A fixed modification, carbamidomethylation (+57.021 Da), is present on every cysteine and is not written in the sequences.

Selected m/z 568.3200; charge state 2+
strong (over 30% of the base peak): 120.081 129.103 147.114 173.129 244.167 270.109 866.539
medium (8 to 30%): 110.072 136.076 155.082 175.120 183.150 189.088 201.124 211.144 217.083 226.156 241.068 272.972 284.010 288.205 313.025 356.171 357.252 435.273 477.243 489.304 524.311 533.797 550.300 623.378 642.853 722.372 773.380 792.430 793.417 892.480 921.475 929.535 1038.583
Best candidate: PGDPLLEAVPK
Certainty: confident
Mass error: -2.7 ppm; Backbone bonds with an ion: 7 of 10; Observed mass: 1134.625 Da; Order not shown by the fragments: P4-E7
Annotation: 129.103 [y(1)-H2O] | 147.114 [y(1)] | 155.082 [b(2)] | 226.156 [y(2)-H2O] | 244.167 [y(2)] | 270.109 [b(3)] | 524.311 [PLLEA internal] | 623.378 [PLLEAV internal] | 722.372 [b(7)] | 793.417 [b(8)] | 866.539 [y(8)] | 892.480 [b(9)] | 1038.583 [y(10)]

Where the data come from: The sample was taken from Homo sapiens. The method of fragmentation was HCD.